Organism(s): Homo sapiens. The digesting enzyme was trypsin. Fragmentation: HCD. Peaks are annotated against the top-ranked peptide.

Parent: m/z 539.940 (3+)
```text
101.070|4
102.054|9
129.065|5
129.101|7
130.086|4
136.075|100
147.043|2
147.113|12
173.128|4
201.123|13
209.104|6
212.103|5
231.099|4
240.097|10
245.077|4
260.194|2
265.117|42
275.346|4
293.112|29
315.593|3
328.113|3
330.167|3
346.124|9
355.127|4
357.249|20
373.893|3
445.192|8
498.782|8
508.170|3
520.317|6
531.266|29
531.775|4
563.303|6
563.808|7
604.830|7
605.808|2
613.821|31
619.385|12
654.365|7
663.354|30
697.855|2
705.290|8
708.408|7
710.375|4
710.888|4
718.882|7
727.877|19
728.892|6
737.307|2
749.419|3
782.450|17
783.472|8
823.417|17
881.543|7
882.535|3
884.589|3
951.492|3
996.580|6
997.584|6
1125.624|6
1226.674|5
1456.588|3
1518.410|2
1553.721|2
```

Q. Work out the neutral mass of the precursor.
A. By the relation M = (m/z − 1.00728) × 3, M is 1616.798 Da.

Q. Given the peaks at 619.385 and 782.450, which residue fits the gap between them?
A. The difference is 163.065, which corresponds to tyrosine (Y), residue mass 163.063.

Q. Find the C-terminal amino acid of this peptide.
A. Lysine, i.e. K.

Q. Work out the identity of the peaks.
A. 147.113 = y1 +K; 619.385 = y5; 782.450 = y6 +Y; 498.782 = y8++ +DV; 563.303 = y9++ +E; 613.821 = y10++ +T; 663.354 = y11++ +V; 727.877 = y12++ +E; 293.112 = b2 +YE; 737.307 = b6; 129.101 = y1-H2O; 130.086 = y1-NH3; 718.882 = y12-H2O++; 265.117 = a2; 173.128 = VT-CO internal; 201.123 = VT internal; 231.099 = TE internal; 245.077 = ED internal; 328.113 = TED-H2O internal; 330.167 = EVT internal; 346.124 = TED internal; 445.192 = VTED internal; 102.054 = immonium E; 136.075 = immonium Y; 563.808 = y9++ iso1

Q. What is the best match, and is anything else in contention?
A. YEVTEDVYTSRKK, very strong

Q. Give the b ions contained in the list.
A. b2 and b6.